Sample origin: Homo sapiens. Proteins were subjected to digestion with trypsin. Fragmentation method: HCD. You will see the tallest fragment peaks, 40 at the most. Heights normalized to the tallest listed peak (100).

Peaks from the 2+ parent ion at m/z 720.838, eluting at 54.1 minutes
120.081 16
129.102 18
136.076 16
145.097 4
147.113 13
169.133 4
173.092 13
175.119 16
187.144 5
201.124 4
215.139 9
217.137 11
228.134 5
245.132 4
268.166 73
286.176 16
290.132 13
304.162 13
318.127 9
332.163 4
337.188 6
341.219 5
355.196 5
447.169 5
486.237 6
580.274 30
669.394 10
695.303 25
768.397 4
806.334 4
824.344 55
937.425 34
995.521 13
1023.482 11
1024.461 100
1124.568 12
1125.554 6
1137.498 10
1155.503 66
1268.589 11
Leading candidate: ATIMSLEDFEQ[+0.9840]R (99%)
Formula: C61H97N15O23S; Explained intensity: 76%; Taxon: Homo sapiens
Identified fragments: 175.119 y1, 304.162 y2, 580.274 y4, 695.303 y5, 824.344 y6, 937.425 y7, 1024.461 y8, 1155.503 y9, 1268.589 y10, 173.092 b2, 286.176 b3, 806.334 y6-H2O, 268.166 b3-H2O, 486.237 b5-H2O, 145.097 a2, 187.144 int TI-CO, 201.124 int SL, 215.139 int TI, 217.137 int IM-CO, 245.132 int IM, 332.163 int IMS, 120.081 imm F